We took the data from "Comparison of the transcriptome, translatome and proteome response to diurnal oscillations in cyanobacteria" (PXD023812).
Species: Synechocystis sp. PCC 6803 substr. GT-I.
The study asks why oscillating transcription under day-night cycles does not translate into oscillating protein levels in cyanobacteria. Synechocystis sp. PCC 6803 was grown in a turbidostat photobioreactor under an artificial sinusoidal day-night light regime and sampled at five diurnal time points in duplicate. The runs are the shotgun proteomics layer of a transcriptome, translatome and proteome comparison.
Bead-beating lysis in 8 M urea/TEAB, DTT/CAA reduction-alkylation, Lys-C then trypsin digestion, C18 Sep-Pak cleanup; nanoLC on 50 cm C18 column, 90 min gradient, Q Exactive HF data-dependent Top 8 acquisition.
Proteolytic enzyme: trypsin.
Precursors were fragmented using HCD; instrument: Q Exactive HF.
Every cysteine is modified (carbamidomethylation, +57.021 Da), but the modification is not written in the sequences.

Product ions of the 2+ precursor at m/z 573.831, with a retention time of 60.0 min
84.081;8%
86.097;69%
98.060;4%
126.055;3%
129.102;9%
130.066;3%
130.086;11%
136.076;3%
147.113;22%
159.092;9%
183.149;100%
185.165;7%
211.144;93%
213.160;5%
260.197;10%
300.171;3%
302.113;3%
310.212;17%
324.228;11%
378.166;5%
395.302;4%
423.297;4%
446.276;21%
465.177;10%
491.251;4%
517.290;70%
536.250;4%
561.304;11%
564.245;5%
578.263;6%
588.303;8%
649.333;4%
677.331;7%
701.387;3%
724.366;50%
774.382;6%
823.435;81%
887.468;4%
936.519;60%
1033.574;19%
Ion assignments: 84.081 K-17 immonium; 86.097 L/I immonium; 129.102 y1-18; 130.086 y1-17; 136.076 Y immonium; 147.113 y1; 159.092 W immonium; 183.149 a2; 185.165 internal-LV-28; 211.144 b2; 213.160 internal-LV; 260.197 y2; 300.171 internal-WL; 302.113 internal-DW; 310.212 internal-PLV; 324.228 b3; 378.166 internal-VYD; 395.302 a4; 423.297 b4; 446.276 y3; 465.177 internal-YDW; 491.251 internal-LVYD; 517.290 y8^2+; 561.304 y4; 564.245 internal-VYDW; 578.263 internal-YDWL; 588.303 internal-PLVYD; 701.387 b6; 724.366 y5; 774.382 internal-PLVYDW; 823.435 y6; 887.468 b7; 936.519 y7; 1033.574 y8
Interpretation: LPLVYDWLK
Certainty: high, 99%
Lower-ranked matches: none
Chemical formula: C58H87N11O13 | Matched intensity: 97% | Bonds covered: 8 of 8 | Residues whose order the peaks leave open: none